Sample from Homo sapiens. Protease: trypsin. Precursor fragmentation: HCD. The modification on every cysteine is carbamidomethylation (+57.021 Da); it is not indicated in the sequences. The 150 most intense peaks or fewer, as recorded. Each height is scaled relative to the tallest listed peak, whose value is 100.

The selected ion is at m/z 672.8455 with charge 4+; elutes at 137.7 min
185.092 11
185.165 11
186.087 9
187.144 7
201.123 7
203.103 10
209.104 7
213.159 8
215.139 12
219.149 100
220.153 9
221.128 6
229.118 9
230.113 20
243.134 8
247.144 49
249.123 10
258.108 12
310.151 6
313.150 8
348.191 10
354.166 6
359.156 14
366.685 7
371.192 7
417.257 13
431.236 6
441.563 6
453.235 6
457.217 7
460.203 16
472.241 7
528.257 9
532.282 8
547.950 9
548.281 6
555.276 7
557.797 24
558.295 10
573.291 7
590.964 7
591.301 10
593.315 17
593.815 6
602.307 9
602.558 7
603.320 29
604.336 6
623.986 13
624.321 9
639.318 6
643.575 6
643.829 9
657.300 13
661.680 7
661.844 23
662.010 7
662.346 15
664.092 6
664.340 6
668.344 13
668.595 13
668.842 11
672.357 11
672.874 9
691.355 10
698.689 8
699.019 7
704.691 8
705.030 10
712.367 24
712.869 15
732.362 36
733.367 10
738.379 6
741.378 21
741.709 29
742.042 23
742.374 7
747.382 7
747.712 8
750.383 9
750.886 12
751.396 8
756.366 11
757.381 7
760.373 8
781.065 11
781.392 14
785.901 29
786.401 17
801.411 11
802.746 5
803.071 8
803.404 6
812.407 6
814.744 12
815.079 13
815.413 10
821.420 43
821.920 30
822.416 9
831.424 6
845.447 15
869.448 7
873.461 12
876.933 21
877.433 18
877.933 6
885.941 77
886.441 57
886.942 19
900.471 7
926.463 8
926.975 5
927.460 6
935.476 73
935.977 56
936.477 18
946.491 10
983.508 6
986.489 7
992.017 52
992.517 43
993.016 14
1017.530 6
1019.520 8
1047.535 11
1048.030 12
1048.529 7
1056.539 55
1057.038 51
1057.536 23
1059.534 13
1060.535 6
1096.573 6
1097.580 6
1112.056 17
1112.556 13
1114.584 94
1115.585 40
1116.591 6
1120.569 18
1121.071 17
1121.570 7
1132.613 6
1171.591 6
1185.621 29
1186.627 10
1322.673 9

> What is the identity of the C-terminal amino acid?
Residue: lysine (K).

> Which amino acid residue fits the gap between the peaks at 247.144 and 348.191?
The observed gap, 101.047, agrees with the residue mass of threonine (T), 101.048.

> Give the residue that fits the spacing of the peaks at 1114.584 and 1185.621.
The difference is 71.037, which corresponds to alanine (A), residue mass 71.037.

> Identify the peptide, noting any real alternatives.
{"VFTTQELVQ[Deamidated]AFTHAPATLEADRGGK": "99%"}

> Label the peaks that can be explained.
{"219.149": "a2", "1114.584": "y11", "885.941": "y17++", "935.476": "y18++", "886.441": "y17++ isotope", "935.977": "y18++ isotope", "1056.539": "y20++", "992.017": "y19++", "1057.038": "y20++ isotope", "247.144": "b2", "992.517": "y19++ isotope", "821.420": "y16++", "1115.585": "y11 isotope", "732.362": "y7", "821.920": "y16++ isotope", "603.320": "y6", "1185.621": "y12", "785.901": "y15++", "712.367": "y14++", "557.797": "y11++", "661.844": "y13++", "1057.536": "y20++ 2nd isotope", "876.933": "y17-H2O++", "230.113": "int. TQ", "886.942": "y17++ 2nd isotope", "936.477": "y18++ 2nd isotope", "1120.569": "y21++", "877.433": "y17-H2O++ isotope", "786.401": "y15++ isotope", "1112.056": "y21-NH3++", "593.315": "y12++", "1121.071": "y21++ isotope", "460.203": "int. TTQE", "712.869": "y14++ isotope", "662.346": "y19+++ 2nd isotope", "845.447": "y8", "359.156": "int. TQE", "993.016": "y19++ 2nd isotope", "623.986": "y18+++", "668.595": "precursor-NH3++++", "1112.556": "y21-NH3++ isotope", "417.257": "y4", "815.079": "y23+++ isotope", "668.344": "precursor-H2O++++", "258.108": "int. QE", "215.139": "int. TL", "814.744": "y23+++", "801.411": "b7-H2O", "185.165": "int. LV-CO", "185.092": "int. TT-H2O", "1047.535": "b9", "781.065": "y22+++", "668.842": "precursor-NH3++++ isotope", "946.491": "y9", "591.301": "y17+++ isotope", "249.123": "int. FT", "815.413": "y23+++ 2nd isotope", "733.367": "y7 isotope", "1186.627": "y12 isotope", "348.191": "b3", "203.103": "int. TT", "705.030": "y20+++ isotope", "558.295": "y11++ isotope", "220.153": "a2 isotope", "822.416": "y16++ 2nd isotope", "547.950": "y16+++", "624.321": "y18+++ isotope", "1322.673": "y13", "229.118": "int. VQ[Deamidated]", "243.134": "int. EL", "747.712": "y21+++ isotope", "213.159": "int. LV", "532.282": "y5", "704.691": "y20+++", "926.463": "y18-H2O++", "1121.570": "y21++ 2nd isotope", "201.123": "int. VQ[Deamidated]-CO", "747.382": "y21+++", "590.964": "y17+++", "209.104": "int. HA", "661.680": "y19+++", "457.217": "int. AFTH", "187.144": "int. TL-CO", "371.192": "int. QEL", "366.685": "y7++", "472.241": "int. TQEL", "662.010": "y19+++ isotope", "593.815": "y12++ isotope", "1017.530": "y10", "1096.573": "y11-H2O", "812.407": "y16-H2O++", "310.151": "int. THA", "548.281": "y16+++ isotope", "441.563": "y13+++", "221.128": "int. FT-CO", "877.933": "y17-H2O++ 2nd isotope", "1097.580": "y11-H2O isotope", "1116.591": "y11 2nd isotope", "983.508": "y19-NH3++"}

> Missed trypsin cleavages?
Cleavage was missed after R22, for a total of 1.

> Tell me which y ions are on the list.
y4, y5, y6, y7, y8, y9, y10, y11, y12, y13, y14, y15, y16, y17, y18, y19, y20, y21, y22 and y23.